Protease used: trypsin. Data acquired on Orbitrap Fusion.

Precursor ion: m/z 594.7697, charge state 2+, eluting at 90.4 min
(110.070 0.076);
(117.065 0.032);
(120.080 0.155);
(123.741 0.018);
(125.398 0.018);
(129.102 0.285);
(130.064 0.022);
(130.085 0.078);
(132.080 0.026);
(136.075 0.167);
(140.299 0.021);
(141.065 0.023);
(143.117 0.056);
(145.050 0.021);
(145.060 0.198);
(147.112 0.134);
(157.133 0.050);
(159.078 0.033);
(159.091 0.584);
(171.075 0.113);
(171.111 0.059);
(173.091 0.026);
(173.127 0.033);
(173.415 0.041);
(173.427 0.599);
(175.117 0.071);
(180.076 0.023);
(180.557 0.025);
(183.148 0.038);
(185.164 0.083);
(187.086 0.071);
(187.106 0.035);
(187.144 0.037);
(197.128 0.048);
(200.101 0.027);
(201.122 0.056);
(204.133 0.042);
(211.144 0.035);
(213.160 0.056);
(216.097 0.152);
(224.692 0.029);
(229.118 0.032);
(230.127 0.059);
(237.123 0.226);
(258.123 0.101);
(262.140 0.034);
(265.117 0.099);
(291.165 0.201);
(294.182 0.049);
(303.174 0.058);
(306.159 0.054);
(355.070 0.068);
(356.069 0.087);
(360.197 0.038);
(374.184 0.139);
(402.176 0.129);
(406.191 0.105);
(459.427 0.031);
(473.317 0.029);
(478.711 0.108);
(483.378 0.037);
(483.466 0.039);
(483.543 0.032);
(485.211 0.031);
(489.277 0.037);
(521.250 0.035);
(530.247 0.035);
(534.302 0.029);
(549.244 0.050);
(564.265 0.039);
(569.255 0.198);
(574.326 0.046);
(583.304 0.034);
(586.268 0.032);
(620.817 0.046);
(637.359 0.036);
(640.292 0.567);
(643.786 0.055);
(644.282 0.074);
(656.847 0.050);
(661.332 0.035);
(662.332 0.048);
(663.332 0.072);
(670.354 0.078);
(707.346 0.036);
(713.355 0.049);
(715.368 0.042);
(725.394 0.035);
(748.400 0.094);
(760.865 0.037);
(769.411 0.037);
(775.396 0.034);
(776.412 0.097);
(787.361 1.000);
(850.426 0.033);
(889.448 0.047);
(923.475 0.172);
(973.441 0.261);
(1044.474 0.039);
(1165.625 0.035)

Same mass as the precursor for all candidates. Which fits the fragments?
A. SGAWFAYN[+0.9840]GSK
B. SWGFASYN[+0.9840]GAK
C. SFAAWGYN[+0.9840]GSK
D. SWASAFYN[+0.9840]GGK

Select A (SGAWFAYN[+0.9840]GSK). Series b and y, matched ions: 12 for A, 3 for B, 4 for C and 2 for D.

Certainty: 99%
Peaks accounted for: 117.065 (a2), 120.080 (imm(F)), 129.102 (y1-H2O), 130.085 (y1-NH3), 136.075 (imm(Y)), 145.060 (b2), 147.112 (y1), 159.091 (imm(W)), 216.097 (b3), 230.127 (AW-CO internal), 258.123 (AW internal), 291.165 (y3), 402.176 (b4), 406.191 (y4), 478.711 (y8-NH3 2+), 521.250 (a5), 549.244 (b5), 569.255 (y5), 640.292 (y6), 787.361 (y7), 973.441 (y8), 1044.474 (y9)